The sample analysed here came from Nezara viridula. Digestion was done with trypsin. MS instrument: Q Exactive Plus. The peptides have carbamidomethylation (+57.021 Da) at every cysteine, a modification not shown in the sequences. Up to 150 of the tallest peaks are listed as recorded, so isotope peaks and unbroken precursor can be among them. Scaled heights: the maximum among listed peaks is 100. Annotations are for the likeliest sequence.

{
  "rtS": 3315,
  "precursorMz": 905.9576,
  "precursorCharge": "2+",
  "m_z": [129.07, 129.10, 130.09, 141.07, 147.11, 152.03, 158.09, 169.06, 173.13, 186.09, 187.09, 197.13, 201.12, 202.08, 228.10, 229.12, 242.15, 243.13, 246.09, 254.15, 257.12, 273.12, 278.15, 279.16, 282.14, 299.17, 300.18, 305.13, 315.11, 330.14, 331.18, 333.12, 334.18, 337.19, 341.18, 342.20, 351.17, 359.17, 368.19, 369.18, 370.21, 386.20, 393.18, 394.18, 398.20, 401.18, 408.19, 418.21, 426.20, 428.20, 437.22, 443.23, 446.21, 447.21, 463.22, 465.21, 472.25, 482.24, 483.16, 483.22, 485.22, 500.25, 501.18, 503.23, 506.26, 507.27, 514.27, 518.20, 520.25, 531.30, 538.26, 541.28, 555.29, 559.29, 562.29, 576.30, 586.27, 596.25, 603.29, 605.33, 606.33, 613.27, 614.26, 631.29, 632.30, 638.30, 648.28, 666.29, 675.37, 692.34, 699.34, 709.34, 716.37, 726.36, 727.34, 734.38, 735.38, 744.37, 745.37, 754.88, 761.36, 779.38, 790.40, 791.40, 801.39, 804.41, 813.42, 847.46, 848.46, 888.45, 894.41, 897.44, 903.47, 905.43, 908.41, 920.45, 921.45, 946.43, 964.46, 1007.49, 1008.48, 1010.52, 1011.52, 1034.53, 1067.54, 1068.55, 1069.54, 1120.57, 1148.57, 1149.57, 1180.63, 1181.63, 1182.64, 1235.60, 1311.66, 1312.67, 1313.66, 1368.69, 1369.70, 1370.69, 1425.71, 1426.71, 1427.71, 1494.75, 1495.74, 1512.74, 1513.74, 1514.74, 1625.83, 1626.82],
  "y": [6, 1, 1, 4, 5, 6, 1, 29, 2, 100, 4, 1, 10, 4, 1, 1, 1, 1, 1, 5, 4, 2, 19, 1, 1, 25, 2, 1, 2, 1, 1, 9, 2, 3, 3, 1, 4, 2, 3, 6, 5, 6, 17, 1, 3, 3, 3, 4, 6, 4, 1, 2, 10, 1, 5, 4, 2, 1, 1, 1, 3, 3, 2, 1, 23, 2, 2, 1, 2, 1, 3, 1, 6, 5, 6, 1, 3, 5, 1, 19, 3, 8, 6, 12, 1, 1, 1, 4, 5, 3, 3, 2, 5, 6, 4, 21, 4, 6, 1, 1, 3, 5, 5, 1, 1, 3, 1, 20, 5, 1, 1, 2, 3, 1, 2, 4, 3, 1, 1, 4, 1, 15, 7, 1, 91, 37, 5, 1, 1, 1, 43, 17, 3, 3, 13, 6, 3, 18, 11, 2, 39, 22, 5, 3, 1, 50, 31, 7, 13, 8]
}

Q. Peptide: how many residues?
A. The peptide has 17 residues.

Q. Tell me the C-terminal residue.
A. It is lysine (K).

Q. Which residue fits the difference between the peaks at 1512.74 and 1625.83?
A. They sit 113.09 apart, and that matches leucine or isoleucine (L/I) (residue mass 113.08).

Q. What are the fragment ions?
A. y1-H2O at 129.10; y1-NH3 at 130.09; y1 at 147.11; a2 at 158.09; b2-NH3 at 169.06; int. LS-CO at 173.13; b2 at 186.09; b2 iso1 at 187.09; int. LS at 201.12; int. SGG at 202.08; int. EV at 229.12; int. QL at 242.15; int. IE at 243.13; int. GGM at 246.09; y2 at 278.15; y2 iso1 at 279.16; b3-NH3 at 282.14; b3 at 299.17; b3 iso1 at 300.18; int. SGGM at 333.12; int. IGY at 334.18; int. IEV at 342.20; int. GGMI at 359.17; b4-H2O at 368.19; b4-NH3 at 369.18; b4 at 386.20; y3 at 393.18; y3 iso1 at 394.18; b5-NH3 at 426.20; b5 at 443.23; int. GYIE at 463.22; a6 at 472.25; b6-H2O at 482.24; b6-NH3 at 483.22; b6 at 500.25; y4 at 506.26; y4 iso1 at 507.27; a7 at 603.29; y5 at 605.33; y5 iso1 at 606.33; b7-H2O at 613.27; b7-NH3 at 614.26; b7 at 631.29; b7 iso1 at 632.30; y6-H2O at 716.37; b8-H2O at 726.36; b8-NH3 at 727.34; y6 at 734.38; y6 iso1 at 735.38; b8 at 744.37; b8 iso1 at 745.37; b9 at 801.39; y15-H2O++ at 804.41; y15++ at 813.42; y7 at 847.46; y7 iso1 at 848.46; prec-NH3++ at 897.44; b10-H2O at 946.43; b10 at 964.46; y8 at 1010.52; y8 iso1 at 1011.52; y9 at 1067.54; y9 iso1 at 1068.55; y9 iso2 at 1069.54; y10 at 1180.63; y10 iso1 at 1181.63; y10 iso2 at 1182.64; y11 at 1311.66; y11 iso1 at 1312.67; y11 iso2 at 1313.66; y12 at 1368.69; y12 iso1 at 1369.70; y12 iso2 at 1370.69; y13 at 1425.71; y13 iso1 at 1426.71; y13 iso2 at 1427.71; y14 at 1512.74; y14 iso1 at 1513.74; y14 iso2 at 1514.74; y15 at 1625.83

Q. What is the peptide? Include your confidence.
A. GQLSGGMIGYIEVLDMK
How sure: 0.99
Other contenders: none in contention

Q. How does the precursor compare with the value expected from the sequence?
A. The calculated m/z equals 905.9575; accordingly, the error equals +0.1 ppm.